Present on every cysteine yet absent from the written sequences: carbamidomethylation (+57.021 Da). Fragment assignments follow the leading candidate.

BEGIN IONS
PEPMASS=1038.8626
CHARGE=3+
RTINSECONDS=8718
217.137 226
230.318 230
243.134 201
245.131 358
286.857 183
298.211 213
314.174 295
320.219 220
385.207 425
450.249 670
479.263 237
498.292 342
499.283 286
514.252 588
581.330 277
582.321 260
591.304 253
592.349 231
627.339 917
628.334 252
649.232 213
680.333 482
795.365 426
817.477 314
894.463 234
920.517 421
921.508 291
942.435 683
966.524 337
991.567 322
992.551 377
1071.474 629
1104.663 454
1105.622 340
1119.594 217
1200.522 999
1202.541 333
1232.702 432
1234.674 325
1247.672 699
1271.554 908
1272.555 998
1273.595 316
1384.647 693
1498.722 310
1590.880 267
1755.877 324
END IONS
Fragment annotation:
- y3 +FQR, 450.249
- y5 +TE, 680.333
- y6 +D, 795.365
- y7 +F, 942.435
- y8 +E, 1071.474
- y9 +E, 1200.522
- y10 +A, 1271.554
- y11 +L, 1384.647
- b3 +LAE, 314.174
- b4 +A, 385.207
- b5 +L, 498.292
- b6 +E, 627.339
- b9 +PEL, 966.524
- b12 +PLA, 1247.672
- internal LE, 243.134
- internal LAL, 298.211
- internal PLALGE, 581.330
- y10 isotope, 1272.555
Best hit: LAEALEPELPLALGEAILAEEFDTEFQR (almost certain)
PTMs: none
Theoretical neutral mass: 3113.5809 Da
Error: -4.8 ppm
Intensity explained: 54%
Cleavages seen: 14 of 27
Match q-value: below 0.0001
Measured neutral mass: 3113.566 Da
Residues the ladder does not order: L1-E3, P7-L9, P10-A12, L13-I17, T24-E25, F26-R28

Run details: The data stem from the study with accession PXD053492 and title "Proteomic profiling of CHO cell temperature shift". Sample: Cricetulus griseus. Experimental condition: strain: CHO-K1 (monoclonal antibody producing); material: cells; medium: SFM-II; treatment: 37 °C (no shift). The peptides come from proteins digested with trypsin. Fragment spectra were generated by HCD and measured on Orbitrap Eclipse.